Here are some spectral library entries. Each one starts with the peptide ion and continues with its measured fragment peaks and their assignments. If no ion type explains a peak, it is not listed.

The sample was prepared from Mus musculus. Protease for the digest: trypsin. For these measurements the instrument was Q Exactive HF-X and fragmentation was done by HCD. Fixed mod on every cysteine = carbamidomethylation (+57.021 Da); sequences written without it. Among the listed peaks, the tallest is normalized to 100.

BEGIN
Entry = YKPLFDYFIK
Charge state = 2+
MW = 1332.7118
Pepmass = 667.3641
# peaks
120.081=31 "imm. F"
129.102=100 "y1-H2O"
130.087=6 "y1-NH3"
136.076=33 "imm. Y"
147.113=12 "y1"
275.139=5 "b2-NH3"
292.167=13 "b2"
473.241=7 "int. PLFD"
521.784=10 "y8++"
570.328=6 "y4"
783.370=8 "int. PLFDYF"
832.428=6 "y6"
945.500=4 "y7"
1042.561=42 "y8"
END
How sure: 99%

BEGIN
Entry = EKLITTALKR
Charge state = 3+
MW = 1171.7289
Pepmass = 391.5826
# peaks
102.056=68 "a1"
175.120=91 "y1"
240.134=97 "b2-H2O"
258.145=100 "b2"
303.214=35 "y2"
345.218=36 "y6++"
353.219=42 "b3-H2O"
385.581=79 "p-H2O+++"
401.761=32 "y7++"
416.298=62 "y3"
487.334=75 "y4"
588.384=53 "y5"
689.429=62 "y6"
END
How sure: 99%